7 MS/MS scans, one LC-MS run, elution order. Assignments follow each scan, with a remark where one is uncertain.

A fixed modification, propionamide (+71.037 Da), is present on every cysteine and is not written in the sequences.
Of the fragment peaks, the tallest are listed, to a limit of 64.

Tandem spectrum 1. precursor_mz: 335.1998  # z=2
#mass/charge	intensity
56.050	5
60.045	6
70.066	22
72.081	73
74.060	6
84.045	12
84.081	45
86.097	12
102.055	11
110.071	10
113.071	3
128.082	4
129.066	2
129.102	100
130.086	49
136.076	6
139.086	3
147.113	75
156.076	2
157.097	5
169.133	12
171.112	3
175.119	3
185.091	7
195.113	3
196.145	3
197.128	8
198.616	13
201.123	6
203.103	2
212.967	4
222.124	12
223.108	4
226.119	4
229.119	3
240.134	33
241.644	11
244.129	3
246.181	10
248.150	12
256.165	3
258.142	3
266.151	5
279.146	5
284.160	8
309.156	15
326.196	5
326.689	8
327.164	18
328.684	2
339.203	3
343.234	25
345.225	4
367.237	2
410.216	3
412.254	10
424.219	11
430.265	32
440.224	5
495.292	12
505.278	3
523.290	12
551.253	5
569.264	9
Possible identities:
- SLGS[Dehydrated]PVK (uncertain)
- S[Dehydrated]LGSPVK (outside chance)
- PSAAPVK (outside chance)
What each peak is under the best match: 129.102 = y1-H2O, 147.113 = y1, 72.081 = immonium V, 130.086 = y1-NH3, 84.081 = immonium K-NH3, 240.134 = b3-H2O, 343.234 = y3, 70.066 = immonium P, 327.164 = b4, 309.156 = b4-H2O, 523.290 = b6, 495.292 = a6, 86.097 = immonium L/I, 169.133 = int. PV-CO, 424.219 = b5, 412.254 = y4, 246.181 = y2, 326.689 = precursor-NH3++, 197.128 = int. PV, 201.123 = b2, 60.045 = a1, 326.196 = precursor-H2O++, 266.151 = int. S[Dehydrated]PV, 171.112 = int. LG, 505.278 = b6-H2O, 258.142 = b3

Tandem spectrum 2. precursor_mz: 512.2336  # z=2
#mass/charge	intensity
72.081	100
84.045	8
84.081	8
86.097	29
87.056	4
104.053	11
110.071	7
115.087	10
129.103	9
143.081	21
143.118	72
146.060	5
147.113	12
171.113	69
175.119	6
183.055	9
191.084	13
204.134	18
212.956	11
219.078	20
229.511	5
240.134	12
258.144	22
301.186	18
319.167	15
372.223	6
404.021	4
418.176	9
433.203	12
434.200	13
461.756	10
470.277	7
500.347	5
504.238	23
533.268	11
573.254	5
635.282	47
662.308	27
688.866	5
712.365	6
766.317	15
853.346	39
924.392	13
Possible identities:
- VASMMANN[Deamidated]GK (probable)
What each peak is: 72.081 = immonium V, 143.118 = a2, 171.113 = b2, 635.282 = y6, 853.346 = y8, 504.238 = y5, 258.144 = b3, 219.078 = int. SM, 204.134 = y2, 766.317 = y7, 191.084 = int. SM-CO, 924.392 = y9, 147.113 = y1, 433.203 = y4, 240.134 = b3-H2O, 104.053 = immonium M, 129.103 = y1-H2O, 418.176 = y8-H2O++, 84.081 = immonium K-NH3, 573.254 = b6-H2O, 87.056 = immonium N

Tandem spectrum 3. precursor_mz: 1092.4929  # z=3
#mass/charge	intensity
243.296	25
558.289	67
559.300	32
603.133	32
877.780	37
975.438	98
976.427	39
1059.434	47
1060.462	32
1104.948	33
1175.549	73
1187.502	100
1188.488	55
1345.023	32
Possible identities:
- REESPMDVDQPSPSAQDTQSIGSDGTPQGEK picked at isotope +2 (uncertain)
What each peak is: 1187.502 = b10, 975.438 = y10, 1175.549 = y12, 558.289 = y5, 1059.434 = b9

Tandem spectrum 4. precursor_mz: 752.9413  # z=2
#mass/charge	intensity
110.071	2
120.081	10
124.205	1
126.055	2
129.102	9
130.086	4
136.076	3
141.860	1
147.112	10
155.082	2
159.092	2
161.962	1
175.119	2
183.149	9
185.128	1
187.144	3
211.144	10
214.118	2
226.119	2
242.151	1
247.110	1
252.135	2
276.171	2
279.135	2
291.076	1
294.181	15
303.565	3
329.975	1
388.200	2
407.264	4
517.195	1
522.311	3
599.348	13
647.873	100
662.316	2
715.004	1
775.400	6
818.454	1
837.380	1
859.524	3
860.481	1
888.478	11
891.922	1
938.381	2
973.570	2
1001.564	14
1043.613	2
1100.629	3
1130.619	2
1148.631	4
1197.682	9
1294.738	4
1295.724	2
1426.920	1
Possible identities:
- PLPPGPSPEIIIFK (secure)
Peptide ends: one end was not made by the enzyme
What each peak is: 647.873 = y12++, 294.181 = y2, 599.348 = y11++, 120.081 = immonium F, 147.112 = y1, 211.144 = b2, 129.102 = y1-H2O, 1197.682 = y11, 183.149 = a2, 1294.738 = y12, 130.086 = y1-NH3, 407.264 = y3, 1100.629 = y10, 522.311 = y9++, 859.524 = y7, 276.171 = y2-H2O, 252.135 = int. PPG, 1043.613 = y9, 155.082 = int. PG

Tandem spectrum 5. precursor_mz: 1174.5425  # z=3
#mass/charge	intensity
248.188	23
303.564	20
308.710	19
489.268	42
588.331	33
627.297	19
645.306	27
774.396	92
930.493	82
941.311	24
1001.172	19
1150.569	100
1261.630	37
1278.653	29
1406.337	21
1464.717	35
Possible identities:
- ELSESVYTDVLDQSCSQTWQGYGVGEVDQVK picked at isotope +1 (probable)
What each peak is: 1150.569 = y11, 774.396 = y7, 930.493 = y9, 489.268 = y4, 1261.630 = y12-NH3, 1464.717 = y13, 588.331 = y5, 1278.653 = y12, 645.306 = b6, 627.297 = b6-H2O

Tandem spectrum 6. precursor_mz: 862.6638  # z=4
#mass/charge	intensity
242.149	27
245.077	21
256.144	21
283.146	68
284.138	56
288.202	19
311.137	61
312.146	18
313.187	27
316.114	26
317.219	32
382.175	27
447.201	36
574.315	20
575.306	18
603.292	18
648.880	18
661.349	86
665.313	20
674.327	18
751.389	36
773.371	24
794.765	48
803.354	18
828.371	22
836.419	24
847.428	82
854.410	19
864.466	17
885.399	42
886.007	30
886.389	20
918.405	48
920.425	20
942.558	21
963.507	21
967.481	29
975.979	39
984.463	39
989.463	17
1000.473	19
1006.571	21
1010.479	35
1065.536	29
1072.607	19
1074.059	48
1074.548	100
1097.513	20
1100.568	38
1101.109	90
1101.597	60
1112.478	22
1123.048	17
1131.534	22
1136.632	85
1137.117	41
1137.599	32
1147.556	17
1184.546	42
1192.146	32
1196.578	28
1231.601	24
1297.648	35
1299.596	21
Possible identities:
- YFAPWYGVAEDPVTGSAHTVLSSYWSEQLGK picked at isotope +2 (secure)
What each peak is: 661.349 = y6, 847.428 = y7, 283.146 = a2, 311.137 = b2, 1074.059 = y20++, 1184.546 = b10, 885.399 = b7, 984.463 = b8, 975.979 = y18++, 447.201 = int. PWY, 1010.479 = y8, 1297.648 = y11, 317.219 = y3, 967.481 = y18-NH3++, 1065.536 = y20-NH3++, 382.175 = b3, 316.114 = int. AED, 1231.601 = y23++, 1131.534 = b21++, 828.371 = b6, 574.315 = y5, 665.313 = b5, 1097.513 = y9, 854.410 = y24+++, 603.292 = int. PWYGV, 674.327 = int. PWYGVA, 1123.048 = y21-NH3++

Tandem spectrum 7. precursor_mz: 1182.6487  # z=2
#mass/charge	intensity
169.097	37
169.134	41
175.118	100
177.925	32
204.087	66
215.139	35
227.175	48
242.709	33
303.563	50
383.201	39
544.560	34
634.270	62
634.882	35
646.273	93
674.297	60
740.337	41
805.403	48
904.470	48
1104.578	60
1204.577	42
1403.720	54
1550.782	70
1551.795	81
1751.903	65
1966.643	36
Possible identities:
- LTWLVSLFGELSLVSATLEER picked at isotope +1 (probable)
What each peak is: 175.118 = y1, 1551.795 = y14 M+1, 1550.782 = y14, 1104.578 = y10, 1403.720 = y13, 904.470 = y8, 805.403 = y7, 383.201 = b3-H2O, 215.139 = b2

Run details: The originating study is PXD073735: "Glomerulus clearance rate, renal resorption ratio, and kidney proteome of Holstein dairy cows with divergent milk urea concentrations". Sample origin: Bos taurus. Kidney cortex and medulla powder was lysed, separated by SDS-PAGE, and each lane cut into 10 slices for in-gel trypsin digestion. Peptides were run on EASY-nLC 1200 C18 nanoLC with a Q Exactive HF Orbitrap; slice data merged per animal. Protease: trypsin. Measurements were performed with Q Exactive HF as the instrument.